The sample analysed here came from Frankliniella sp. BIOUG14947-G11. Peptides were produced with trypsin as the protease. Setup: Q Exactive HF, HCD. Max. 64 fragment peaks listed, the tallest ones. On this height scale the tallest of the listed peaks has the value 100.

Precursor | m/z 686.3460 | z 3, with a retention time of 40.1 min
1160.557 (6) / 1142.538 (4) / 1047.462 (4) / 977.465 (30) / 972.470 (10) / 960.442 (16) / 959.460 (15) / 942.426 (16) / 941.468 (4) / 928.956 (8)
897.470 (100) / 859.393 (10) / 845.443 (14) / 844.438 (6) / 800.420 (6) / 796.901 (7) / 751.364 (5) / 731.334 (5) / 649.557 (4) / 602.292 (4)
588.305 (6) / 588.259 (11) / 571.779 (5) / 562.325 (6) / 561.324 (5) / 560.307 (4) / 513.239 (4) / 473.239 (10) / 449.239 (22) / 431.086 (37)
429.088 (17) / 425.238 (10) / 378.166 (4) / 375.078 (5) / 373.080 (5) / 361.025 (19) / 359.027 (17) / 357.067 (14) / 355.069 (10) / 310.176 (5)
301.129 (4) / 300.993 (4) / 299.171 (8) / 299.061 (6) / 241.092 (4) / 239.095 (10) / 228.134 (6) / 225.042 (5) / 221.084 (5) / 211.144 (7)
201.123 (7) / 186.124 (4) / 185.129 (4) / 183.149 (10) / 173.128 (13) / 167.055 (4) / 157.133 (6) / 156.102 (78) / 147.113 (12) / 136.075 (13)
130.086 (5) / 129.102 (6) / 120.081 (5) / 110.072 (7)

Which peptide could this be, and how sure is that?
LSTYHEQTK[Lactyl]PLVDYYK
Match confidence: strong

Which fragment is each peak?
* 110.072 = H immonium
* 129.102 = y1-H2O
* 130.086 = y1-NH3
* 136.075 = Y immonium
* 147.113 = y1
* 173.128 = a2
* 183.149 = internal PL-CO
* 201.123 = b2
* 211.144 = internal PL
* 301.129 = internal YH
* 310.176 = y2
* 378.166 = internal VDY
* 425.238 = internal PLVD
* 449.239 = y7++
* 473.239 = y3
* 571.779 = b9-H2O++
* 588.305 = internal PLVDY
* 602.292 = b5
* 731.334 = b6
* 751.364 = internal PLVDYY
* 796.901 = y12++
* 800.420 = y6
* 859.393 = b7
* 897.470 = y7
* 928.956 = y14++
* 942.426 = b8-H2O
* 960.442 = b8
* 972.470 = y15++
* 1142.538 = b9-H2O
* 1160.557 = b9